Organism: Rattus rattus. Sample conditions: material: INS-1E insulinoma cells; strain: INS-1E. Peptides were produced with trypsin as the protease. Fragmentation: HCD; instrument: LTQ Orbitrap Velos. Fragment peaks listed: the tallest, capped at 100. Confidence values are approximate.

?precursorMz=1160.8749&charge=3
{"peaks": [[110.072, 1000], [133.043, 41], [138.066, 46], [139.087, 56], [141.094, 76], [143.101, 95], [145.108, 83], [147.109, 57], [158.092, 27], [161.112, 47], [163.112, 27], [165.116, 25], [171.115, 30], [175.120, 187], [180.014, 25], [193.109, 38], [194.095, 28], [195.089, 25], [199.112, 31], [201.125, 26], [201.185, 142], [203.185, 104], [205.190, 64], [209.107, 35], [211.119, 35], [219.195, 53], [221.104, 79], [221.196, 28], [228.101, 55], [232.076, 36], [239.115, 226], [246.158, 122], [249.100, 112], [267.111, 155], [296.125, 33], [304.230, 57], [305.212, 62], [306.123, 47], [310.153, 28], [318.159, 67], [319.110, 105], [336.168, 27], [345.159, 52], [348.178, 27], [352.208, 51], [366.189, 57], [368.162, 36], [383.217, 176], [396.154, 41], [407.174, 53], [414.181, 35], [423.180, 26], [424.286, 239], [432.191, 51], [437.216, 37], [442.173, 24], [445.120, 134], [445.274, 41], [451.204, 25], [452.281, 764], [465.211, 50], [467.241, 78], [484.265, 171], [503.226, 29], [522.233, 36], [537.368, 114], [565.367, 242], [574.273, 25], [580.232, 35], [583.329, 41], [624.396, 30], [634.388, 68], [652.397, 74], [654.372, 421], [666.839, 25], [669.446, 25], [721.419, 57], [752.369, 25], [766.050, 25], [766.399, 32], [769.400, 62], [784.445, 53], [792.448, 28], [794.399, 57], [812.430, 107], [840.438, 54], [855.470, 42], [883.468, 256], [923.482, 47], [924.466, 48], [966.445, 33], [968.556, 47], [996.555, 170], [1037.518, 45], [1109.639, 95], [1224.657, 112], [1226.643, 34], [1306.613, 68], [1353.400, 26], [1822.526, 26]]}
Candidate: (itraq8)-FLSC(cam)ALIDPTHEGTAEGM(ox)ENM(ox)ADAVTHAR
Confidence: 0.99
Elemental formula: C138[13C]7H230N41[15N]O51S3
Calculated monoisotopic mass: 3479.6062 Da
Mass error: -1.0 ppm
Matched intensity: 73%
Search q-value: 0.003
Source protein: Golgi brefeldin A resistant guanine nucleotide exchange factor 1 (Gbf1, F1M8X9)
Location: 92-120
Neutral mass: 3479.603 Da
Order not shown by the fragments: P9-M21
Assignments:
175.120	y1
246.158	y2
383.217	y3
484.265	y4
583.329	y5
654.372	y6
769.400	y7
840.438	y8
452.281	b1
565.367	b2
652.397	b3
812.430	b4
883.468	b5
996.555	b6
1109.639	b7
1224.657	b8
158.092	y1-17
366.189	y3-17
467.241	y4-17
752.369	y7-17
923.482	y9-64
1037.518	y10-64
634.388	b3-18
424.286	a1
537.368	a2
784.445	a4
855.470	a5
968.556	a6
171.115	internal AV
199.112	internal PT
201.125	internal LS
209.107	internal HA
211.119	internal TH-28
221.104	internal TH-18
232.076	internal C(cam)A
239.115	internal TH
249.100	internal HE-18
267.111	internal HE
310.153	internal THA
318.159	internal PTH-18
319.110	internal SC(cam)A
336.168	internal PTH
345.159	internal C(cam)AL
368.162	internal THE
432.191	internal LSC(cam)A
465.211	internal PTHE
522.233	internal PTHEG
110.072	imm(H)
133.043	imm(C(cam))
305.212	intact tag